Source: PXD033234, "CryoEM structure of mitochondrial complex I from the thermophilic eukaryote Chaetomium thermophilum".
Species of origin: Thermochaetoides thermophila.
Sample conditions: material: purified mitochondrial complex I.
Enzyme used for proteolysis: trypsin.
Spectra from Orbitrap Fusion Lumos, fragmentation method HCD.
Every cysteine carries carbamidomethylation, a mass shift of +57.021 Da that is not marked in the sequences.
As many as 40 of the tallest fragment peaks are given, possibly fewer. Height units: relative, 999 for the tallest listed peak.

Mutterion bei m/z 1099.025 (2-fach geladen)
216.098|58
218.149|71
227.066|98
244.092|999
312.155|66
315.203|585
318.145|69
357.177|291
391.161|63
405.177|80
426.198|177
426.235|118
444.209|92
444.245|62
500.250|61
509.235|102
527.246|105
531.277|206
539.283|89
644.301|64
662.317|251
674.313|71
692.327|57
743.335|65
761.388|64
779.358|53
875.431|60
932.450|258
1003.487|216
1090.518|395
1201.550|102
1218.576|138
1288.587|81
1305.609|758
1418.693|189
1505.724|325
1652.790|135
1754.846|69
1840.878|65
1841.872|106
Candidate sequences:
1. DQISTFSISQSAGNVMSEPAK [0.99]
PTMs: none
Monoisotopic mass: 2196.0369 Da
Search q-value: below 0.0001
Order not fixed by the main ion series: D1-Q2, A20-K21
Fragment ions: 218.149 y2; 315.203 y3; 444.245 y4; 531.277 y5; 662.317 y6; 761.388 y7; 875.431 y8; 932.450 y9; 1003.487 y10; 1090.518 y11; 1218.576 y12; 1305.609 y13; 1418.693 y14; 1505.724 y15; 1652.790 y16; 1840.878 y18; 244.092 b2; 357.177 b3; 444.209 b4; 692.327 b6; 779.358 b7; 426.235 y4-H2O; 644.301 y6-H2O; 1201.550 y12-NH3; 1288.587 y13-NH3; 227.066 b2-NH3; 426.198 b4-H2O; 527.246 b5-H2O; 674.313 b6-H2O; 216.098 a2; 1841.872 y18 isotope